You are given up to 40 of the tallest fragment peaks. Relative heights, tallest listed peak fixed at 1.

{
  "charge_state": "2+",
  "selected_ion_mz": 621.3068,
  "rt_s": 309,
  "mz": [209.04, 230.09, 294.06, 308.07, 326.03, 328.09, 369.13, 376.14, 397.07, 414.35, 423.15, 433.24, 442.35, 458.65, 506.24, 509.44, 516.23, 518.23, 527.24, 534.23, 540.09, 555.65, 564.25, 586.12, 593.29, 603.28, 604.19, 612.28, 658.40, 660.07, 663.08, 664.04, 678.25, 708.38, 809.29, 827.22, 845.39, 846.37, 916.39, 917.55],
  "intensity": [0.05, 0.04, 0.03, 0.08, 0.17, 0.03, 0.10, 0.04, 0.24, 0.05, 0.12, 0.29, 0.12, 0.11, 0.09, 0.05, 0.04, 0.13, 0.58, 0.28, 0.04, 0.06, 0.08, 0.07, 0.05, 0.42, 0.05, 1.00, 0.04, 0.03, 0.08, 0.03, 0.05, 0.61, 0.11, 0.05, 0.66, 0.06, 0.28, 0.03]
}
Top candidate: MGHAHSGMGK[TMT6plex] (0.99)
Mods: a TMT 6/10/11-plex tag on K10 | Chemical formula: C48[13C]4H85N16[15N]O14S2 | Calculated mass: 1240.6008 Da | Bonds covered: 8 of 9 | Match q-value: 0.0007 | From protein: Synapsin-1 (SYN1, P17600) | Taxon: Homo sapiens | Observed mass: 1240.599 Da | Order not fixed by the main ion series: S6-G7
Peaks accounted for: {"308.07": "b3-H2O", "326.03": "b3", "369.13": "a4", "376.14": "y1", "397.07": "b4", "423.15": "y6²⁺", "433.24": "y2", "458.65": "y7²⁺", "506.24": "a5", "516.23": "b5-H2O", "518.23": "y8-H2O²⁺", "527.24": "y8²⁺", "534.23": "b5", "555.65": "y9²⁺", "564.25": "y3", "593.29": "a6", "603.28": "y4-H2O", "612.28": "prec-H2O²⁺", "678.25": "b7", "708.38": "y5", "809.29": "b8", "845.39": "y6", "846.37": "y6 isotope", "916.39": "y7", "917.55": "y7 isotope"}

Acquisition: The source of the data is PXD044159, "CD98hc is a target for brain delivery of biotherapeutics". Species: Homo sapiens. The peptides result from digestion with trypsin. Instrument: Orbitrap Fusion (fragmentation by CID). Fragment tolerance: 0.5 m/z.